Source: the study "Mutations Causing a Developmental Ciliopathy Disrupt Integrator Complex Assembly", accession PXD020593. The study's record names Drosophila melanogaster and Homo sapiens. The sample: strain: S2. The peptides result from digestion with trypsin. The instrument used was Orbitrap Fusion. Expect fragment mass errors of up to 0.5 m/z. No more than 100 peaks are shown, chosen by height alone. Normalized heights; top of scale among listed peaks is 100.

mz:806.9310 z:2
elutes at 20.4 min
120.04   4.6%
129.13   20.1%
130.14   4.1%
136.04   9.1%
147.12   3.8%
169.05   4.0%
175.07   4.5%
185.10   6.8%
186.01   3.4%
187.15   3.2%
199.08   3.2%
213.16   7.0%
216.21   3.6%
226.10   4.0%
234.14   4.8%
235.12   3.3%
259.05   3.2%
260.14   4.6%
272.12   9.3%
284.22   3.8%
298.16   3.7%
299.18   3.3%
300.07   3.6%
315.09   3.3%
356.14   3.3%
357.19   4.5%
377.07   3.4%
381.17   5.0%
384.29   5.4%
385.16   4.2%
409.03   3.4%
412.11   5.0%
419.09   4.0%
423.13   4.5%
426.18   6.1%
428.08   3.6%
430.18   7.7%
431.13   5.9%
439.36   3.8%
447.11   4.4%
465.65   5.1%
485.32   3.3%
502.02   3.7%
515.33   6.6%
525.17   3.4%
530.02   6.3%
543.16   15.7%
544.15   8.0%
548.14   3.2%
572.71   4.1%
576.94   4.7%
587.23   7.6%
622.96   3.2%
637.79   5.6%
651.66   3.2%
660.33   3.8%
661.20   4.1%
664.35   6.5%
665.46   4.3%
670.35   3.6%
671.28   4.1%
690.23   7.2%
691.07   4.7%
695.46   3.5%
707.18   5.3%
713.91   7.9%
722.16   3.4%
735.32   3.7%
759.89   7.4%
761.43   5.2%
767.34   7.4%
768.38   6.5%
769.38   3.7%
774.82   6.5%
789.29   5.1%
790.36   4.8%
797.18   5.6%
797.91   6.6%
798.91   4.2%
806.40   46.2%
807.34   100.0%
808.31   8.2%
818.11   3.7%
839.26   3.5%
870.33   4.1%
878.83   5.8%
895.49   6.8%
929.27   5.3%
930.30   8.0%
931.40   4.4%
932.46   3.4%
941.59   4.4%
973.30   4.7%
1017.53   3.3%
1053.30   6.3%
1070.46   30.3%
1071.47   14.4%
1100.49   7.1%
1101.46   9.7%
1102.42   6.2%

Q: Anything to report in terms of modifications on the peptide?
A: No, none.

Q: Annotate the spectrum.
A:
169.05: b2-18
175.07: y1
272.12: y2
315.09: b3
385.16: y3
412.11: b4-18
430.18: b4
525.17: b5-18
543.16: b5
587.23: y5
713.91: y13^2
797.91: precursor-18^2
1070.46: y10
1071.47: y10 M+1

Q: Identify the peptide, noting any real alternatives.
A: GEKDIPGLTDTTIPR 0.99

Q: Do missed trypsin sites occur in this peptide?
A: Yes: after K3 (1 in all).

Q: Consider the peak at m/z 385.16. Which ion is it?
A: Identity of m/z 385.16: y3 - the last 3 residues (IPR), charge 1+.